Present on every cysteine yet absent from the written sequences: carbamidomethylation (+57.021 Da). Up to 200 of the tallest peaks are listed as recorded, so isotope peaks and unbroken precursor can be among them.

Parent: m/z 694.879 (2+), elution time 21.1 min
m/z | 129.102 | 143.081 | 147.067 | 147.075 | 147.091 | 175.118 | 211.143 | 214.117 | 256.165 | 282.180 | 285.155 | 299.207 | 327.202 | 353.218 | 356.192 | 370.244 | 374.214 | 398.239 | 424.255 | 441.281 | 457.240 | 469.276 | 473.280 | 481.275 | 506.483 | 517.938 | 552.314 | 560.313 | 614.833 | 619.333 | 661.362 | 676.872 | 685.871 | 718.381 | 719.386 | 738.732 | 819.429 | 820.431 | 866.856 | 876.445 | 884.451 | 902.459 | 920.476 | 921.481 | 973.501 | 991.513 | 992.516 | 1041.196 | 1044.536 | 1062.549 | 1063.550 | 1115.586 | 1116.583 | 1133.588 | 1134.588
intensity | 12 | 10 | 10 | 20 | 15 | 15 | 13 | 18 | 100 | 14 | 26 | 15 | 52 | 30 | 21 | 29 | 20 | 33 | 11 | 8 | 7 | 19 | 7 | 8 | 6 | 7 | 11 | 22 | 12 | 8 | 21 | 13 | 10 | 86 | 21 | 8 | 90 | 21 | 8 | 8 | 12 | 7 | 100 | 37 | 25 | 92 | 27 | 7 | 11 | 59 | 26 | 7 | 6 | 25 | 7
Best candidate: AALAAATTGTSVAQR, 99%
Modifications: none
Explained intensity: 80%
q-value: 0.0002
Labelled peaks: b(2) at 143.081 | y(1) at 175.118 | int. AAA at 214.117 | b(3) at 256.165 | a(4) at 299.207 | b(4) at 327.202 | a(5) at 370.244 | y(3) at 374.214 | b(5) at 398.239 | a(6) at 441.281 | b(6) at 469.276 | y(4) at 473.280 | b(7)-H2O at 552.314 | y(5) at 560.313 | y(13)-H2O++ at 614.833 | y(6) at 661.362 | p-H2O++ at 685.871 | y(7) at 718.381 | y(7) M+1 at 719.386 | y(8) at 819.429 | y(8) M+1 at 820.431 | y(9)-H2O at 902.459 | y(9) at 920.476 | y(9) M+1 at 921.481 | y(10)-H2O at 973.501 | y(10) at 991.513 | y(10) M+1 at 992.516 | y(11)-H2O at 1044.536 | y(11) at 1062.549 | y(11) M+1 at 1063.550 | y(12)-H2O at 1115.586 | y(12)-H2O M+1 at 1116.583 | y(12) at 1133.588 | y(12) M+1 at 1134.588

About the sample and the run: Sample origin: Mycolicibacterium smegmatis. Anti-FLAG M2 resin immunoprecipitation from lysates, elution with 3x FLAG peptide, tryptic digestion; nanoLC on Acclaim PepMap100 50 cm column coupled to Orbitrap Fusion Lumos, label-free. Experimental condition: material: cells; genotype: wild type (untagged); time: stationary phase (24 h); medium: Middlebrook 7H9 with 0.2% glycerol and 0.05% Tween 80; extract: anti-FLAG immunoprecipitation eluate. Proteins were subjected to digestion with trypsin. Spectra were acquired by HCD fragmentation; the instrument was Orbitrap Fusion Lumos.